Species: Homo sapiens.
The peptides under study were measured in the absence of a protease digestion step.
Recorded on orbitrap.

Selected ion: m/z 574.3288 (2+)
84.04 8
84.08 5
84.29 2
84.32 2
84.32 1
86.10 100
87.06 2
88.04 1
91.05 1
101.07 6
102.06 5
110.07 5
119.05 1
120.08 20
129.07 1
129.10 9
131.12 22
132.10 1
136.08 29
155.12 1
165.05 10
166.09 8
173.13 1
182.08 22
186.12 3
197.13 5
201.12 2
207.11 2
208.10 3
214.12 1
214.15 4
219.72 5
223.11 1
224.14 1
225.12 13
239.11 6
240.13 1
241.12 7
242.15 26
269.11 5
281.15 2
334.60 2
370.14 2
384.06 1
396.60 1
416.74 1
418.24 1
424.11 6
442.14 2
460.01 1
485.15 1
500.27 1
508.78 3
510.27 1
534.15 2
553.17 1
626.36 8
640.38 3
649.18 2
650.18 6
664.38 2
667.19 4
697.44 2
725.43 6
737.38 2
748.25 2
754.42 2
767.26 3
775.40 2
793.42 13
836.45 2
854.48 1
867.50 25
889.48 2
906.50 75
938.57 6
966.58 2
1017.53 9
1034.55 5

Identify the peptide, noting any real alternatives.
- LQLERINVY - very high, 99%

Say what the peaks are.
84.04 is immonium E-H2O | 86.10 is immonium L/I | 87.06 is immonium N | 101.07 is immonium Q | 102.06 is immonium E | 136.08 is immonium Y | 182.08 is y1 | 186.12 is NV-CO internal | 214.12 is NV internal | 214.15 is a2 | 224.14 is b2-H2O | 225.12 is b2-NH3 | 242.15 is b2 | 281.15 is y2 | 508.78 is y8-H2O 2+ | 640.38 is b5 | 664.38 is y5 | 793.42 is y6 | 867.50 is b7 | 889.48 is y7-NH3 | 906.50 is y7 | 938.57 is a8 | 966.58 is b8 | 1017.53 is y8-NH3 | 1034.55 is y8

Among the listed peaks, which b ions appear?
b2, b5, b7 and b8.

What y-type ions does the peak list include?
y1, y2, y5, y6, y7 and y8.

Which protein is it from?
Tubulin beta-4A chain (TUBB4A, P04350), residues 42 to 50; number of other genes with the same peptide: 5.